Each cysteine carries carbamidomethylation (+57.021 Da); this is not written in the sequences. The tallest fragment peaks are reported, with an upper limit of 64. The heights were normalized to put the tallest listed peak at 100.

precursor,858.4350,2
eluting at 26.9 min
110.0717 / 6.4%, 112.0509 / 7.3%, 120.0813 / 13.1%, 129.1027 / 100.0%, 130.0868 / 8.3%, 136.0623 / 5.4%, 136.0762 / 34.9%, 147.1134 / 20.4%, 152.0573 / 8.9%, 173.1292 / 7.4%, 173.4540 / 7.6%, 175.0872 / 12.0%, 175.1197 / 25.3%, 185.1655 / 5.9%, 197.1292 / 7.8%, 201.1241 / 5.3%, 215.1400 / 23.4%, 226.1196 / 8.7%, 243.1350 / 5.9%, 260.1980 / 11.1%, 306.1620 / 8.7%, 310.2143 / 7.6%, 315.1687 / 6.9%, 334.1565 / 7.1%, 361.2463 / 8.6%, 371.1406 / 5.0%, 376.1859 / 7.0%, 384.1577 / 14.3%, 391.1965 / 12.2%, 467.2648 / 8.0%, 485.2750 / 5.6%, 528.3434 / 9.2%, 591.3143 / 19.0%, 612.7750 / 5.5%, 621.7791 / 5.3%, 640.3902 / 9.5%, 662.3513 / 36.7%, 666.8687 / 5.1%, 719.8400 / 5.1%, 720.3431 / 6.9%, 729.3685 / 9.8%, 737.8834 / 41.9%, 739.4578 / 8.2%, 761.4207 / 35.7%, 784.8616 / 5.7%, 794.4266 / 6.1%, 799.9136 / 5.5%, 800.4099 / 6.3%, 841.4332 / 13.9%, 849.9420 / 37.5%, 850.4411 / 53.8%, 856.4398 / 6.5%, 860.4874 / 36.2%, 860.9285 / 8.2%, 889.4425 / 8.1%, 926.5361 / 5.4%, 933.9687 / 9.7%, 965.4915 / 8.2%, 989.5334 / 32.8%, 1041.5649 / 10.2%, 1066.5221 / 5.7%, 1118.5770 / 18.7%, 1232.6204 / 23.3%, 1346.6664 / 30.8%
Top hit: YGYYKDHVESITLK
Posterior probability: 0.90
Elemental formula: C80H118N18O24 | Mass error: -0.7 ppm | Share of listed intensity explained: 26% | Backbone bonds with an ion: 7 of 13
Ions assigned: 147.11 y1, 260.20 y2, 361.25 y3, 926.54 y8, 1041.56 y9, 666.87 y11++, 384.16 b3, 621.78 b10++, 129.10 y1-H2O, 130.09 y1-NH3, 612.78 b10-H2O++, 719.84 b12-H2O++, 110.07 immonium H, 136.08 immonium Y, 720.34 b12-H2O++ 13C
Looks chimeric with: EIKNNEEVVASLSER (2+, m/z 858.94): 175.12 y1, 243.14 b2, 391.20 y3, 485.28 b4, 591.31 y5, 662.35 y6, 761.42 y7, 860.49 y8, 989.53 y9, 1118.58 y10, 1232.62 y11, 1346.67 y12

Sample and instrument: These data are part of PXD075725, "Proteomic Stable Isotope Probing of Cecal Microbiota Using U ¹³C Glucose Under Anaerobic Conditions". Proteomic stable isotope probing was used to identify active members of mouse cecal microbiota that assimilate carbon from glucose. Cecal microbiota were incubated anaerobically in deoxygenated M9 medium with 100% U-13C glucose, and proteins were analysed by metaproteomics to measure 13C incorporation. The sample: organism: mouse cecal microbiota; treatment: 100% U-13C glucose labelling; medium: deoxygenated M9 medium with 0.3 g/L sodium thioglycolate; setting: anaerobic incubation. The proteins had been digested by trypsin. Instrument: Orbitrap Fusion Lumos, HCD.